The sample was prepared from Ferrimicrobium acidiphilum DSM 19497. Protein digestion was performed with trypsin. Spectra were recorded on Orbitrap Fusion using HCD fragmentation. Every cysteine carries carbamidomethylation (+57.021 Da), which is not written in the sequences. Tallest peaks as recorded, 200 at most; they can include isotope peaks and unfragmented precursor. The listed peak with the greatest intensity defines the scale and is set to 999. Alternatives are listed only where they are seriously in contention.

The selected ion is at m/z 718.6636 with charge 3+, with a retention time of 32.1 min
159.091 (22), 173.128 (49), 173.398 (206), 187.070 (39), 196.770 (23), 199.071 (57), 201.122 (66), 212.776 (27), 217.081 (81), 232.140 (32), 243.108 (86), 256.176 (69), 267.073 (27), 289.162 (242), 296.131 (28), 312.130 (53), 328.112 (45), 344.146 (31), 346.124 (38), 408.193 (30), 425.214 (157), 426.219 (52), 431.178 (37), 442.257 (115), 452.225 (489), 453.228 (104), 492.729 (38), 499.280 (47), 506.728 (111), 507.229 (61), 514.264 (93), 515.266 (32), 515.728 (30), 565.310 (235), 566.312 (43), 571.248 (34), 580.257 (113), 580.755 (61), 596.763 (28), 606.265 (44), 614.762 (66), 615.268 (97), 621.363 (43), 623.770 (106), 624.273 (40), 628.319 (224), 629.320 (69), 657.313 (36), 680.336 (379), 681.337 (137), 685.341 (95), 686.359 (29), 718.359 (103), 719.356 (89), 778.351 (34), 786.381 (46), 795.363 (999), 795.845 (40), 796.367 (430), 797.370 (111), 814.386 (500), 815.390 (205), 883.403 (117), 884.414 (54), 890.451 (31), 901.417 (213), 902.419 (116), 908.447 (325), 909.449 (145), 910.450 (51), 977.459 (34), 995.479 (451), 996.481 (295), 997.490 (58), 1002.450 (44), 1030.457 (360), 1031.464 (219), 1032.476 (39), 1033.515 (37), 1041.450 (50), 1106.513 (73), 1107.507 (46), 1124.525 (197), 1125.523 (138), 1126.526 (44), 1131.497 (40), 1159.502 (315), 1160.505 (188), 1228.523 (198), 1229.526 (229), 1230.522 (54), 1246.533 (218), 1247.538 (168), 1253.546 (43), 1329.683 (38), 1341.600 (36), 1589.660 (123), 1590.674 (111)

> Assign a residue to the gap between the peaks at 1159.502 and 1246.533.
The observed gap, 87.031, agrees with the residue mass of serine (S), 87.032.

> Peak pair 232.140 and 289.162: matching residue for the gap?
Peak-to-peak difference 57.022; matches glycine (G), residue mass 57.021.

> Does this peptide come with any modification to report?
None.

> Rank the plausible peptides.
RVWGEGESEESLDDIYGGR
Estimated probability: 99%

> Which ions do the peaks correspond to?
795.363 y7 | 814.386 b7 | 452.225 y4 | 995.479 y9 | 796.367 y7 13C | 680.336 y6 | 1030.457 b9 | 908.447 y8 | 1159.502 b10 | 996.481 y9 13C | 289.162 y3 | 565.310 y5 | 1229.526 b11-H2O 13C | 628.319 b5 | 1031.464 b9 13C | 1246.533 b11 | 901.417 b8 | 815.390 b7 13C | 1228.523 b11-H2O | 1124.525 y10 | 1160.505 b10 13C | 1247.538 b11 13C | 909.449 y8 13C | 1125.523 y10 13C | 681.337 y6 13C | 1589.660 b14 | 883.403 b8-H2O | 902.419 b8 13C | 442.257 b3 | 580.257 b10 2+ | 1590.674 b14 13C | 506.728 b9-H2O 2+ | 797.370 y7 13C2 | 623.770 b11 2+ | 453.228 y4 13C | 615.268 b11-H2O 2+ 13C | 685.341 b6 | 217.081 int ES | 1106.513 y10-H2O | 629.320 b5 13C | 256.176 b2 | 201.122 int SL | 614.762 b11-H2O 2+ | 507.229 b9-H2O 2+ 13C | 580.755 b10 2+ 13C | 997.490 y9 13C2 | 199.071 int ES-H2O | 884.414 b8-H2O 13C | 1230.522 b11-H2O 13C2 | 910.450 y8 13C2 | 173.128 int SL-CO | 499.280 b4 | 328.112 int ESE-H2O | 1126.526 y10 13C2 | 566.312 y5 13C | 624.273 b11 2+ 13C | 1032.476 b9 13C2 | 187.070 int GE | 346.124 int ESE | 431.178 int SLDD | 1341.600 b12-H2O | 571.248 b10-H2O 2+ | 232.140 y2 | 344.146 int LDD | 515.728 b9 2+ | 159.091 imm(W)

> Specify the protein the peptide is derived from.
Trehalose import ATP-binding protein SugC (sugC2, A0A0D8FRC8), residues 321 to 339.

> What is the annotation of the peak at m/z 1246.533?
Ion: b11. m/z: 1246.533. Corresponds to the first 11 residues (RVWGEGESEES), charge 1+.